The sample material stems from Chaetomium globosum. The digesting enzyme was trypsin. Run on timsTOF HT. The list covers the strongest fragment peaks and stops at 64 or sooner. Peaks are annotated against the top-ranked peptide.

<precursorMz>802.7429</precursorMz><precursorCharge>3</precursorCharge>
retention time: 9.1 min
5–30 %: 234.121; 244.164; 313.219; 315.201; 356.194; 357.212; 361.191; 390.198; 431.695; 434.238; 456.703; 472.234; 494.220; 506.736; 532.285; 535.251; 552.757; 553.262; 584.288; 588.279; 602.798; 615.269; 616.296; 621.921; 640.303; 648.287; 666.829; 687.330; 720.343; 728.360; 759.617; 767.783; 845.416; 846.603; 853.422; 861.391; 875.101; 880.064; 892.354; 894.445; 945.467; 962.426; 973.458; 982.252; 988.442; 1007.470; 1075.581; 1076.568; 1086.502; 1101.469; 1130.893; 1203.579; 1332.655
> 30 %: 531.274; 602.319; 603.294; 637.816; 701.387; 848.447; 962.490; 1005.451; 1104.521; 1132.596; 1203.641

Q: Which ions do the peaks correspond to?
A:
y2 +PK 244.164
y3 +A 315.201
y5 +TD 531.274
y6 +A 602.319
y7 +V 701.387
y8 +F 848.447
y9 +N 962.490
y10 +I 1075.581
y11 +G 1132.596
y12 +A 1203.641
b4 357.212
b5 +D 472.234
b7 +GS 616.296
b10 +GST 861.391
b12 +SG 1005.451
b13 +V 1104.521
b14 +V 1203.579
y9-17 945.467
b13-18 1086.502
int(AGIN) 356.194

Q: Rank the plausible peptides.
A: VLGSDGSGSTSGVVAGINFVATDAPK, 99%